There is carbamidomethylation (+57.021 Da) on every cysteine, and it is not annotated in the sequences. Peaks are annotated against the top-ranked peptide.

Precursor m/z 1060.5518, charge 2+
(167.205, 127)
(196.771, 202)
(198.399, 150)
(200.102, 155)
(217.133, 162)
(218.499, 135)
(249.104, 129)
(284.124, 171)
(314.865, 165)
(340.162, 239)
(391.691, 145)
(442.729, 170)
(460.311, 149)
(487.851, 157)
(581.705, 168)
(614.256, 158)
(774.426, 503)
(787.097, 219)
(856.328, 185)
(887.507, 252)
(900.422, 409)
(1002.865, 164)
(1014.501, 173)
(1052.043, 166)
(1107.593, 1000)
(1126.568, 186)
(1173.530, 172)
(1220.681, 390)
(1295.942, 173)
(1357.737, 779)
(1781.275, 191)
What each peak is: y6+ (774.426), y7+ (887.507), y9+ (1107.593), y10+ (1220.681), y11+ (1357.737), b8+ (900.422), p-NH3++ (1052.043), int(AQ) (200.102), int(PNQ) (340.162)
Putative peptide: EAQSSFLHLGYLPNQLFR
Estimated probability: 90%
Mods: none; Molecular formula: C98H146N26O27; Theoretical neutral mass: 2119.0851 Da; Error: +1.9 ppm; Protein's organism: Dicentrarchus labrax; Order not fixed by the main ion series: E1-L7, G10-Y11, P13-R18

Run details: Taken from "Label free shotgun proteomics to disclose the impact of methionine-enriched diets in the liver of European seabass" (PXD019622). Sample organism: Dicentrarchus labrax. Experimental condition: material: liver; time: 85 days of feeding. enzyme=trypsin. Recorded on Q Exactive.